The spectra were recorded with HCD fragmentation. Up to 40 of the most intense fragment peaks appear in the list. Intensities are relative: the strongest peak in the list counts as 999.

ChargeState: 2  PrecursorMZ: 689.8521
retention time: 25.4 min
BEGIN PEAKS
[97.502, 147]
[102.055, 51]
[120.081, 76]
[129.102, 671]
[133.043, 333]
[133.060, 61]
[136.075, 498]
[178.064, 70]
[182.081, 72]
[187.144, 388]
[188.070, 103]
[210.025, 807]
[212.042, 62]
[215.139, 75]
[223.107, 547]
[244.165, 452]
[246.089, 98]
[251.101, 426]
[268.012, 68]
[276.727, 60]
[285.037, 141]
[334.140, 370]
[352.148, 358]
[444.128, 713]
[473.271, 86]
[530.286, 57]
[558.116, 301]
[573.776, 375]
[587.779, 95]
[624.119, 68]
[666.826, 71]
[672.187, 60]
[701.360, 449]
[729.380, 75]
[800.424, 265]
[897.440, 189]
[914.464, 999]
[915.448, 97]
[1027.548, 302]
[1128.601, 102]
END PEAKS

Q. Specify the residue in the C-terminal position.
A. That is lysine (K).

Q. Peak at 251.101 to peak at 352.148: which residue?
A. Delta = 101.047; match: threonine (T) (residue mass 101.048).

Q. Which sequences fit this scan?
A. SYTINVNNTGAPK (almost certain, 99%)

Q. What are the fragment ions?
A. 129.102 [y1-H2O]; 136.075 [imm(Y)]; 187.144 [internal TI-CO]; 215.139 [internal TI]; 223.107 [a2]; 244.165 [y2]; 251.101 [b2]; 334.140 [b3-H2O]; 352.148 [b3]; 473.271 [y5]; 701.360 [y7]; 800.424 [y8]; 897.440 [y9-NH3]; 914.464 [y9]; 1027.548 [y10]; 1128.601 [y11]

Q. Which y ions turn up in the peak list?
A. y2, y5, y7, y8, y9, y10 and y11.

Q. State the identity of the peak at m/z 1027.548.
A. m/z 1027.548, ion y10, the last 10 residues (INVNNTGAPK), charge 1+.

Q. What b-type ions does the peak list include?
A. b2 and b3.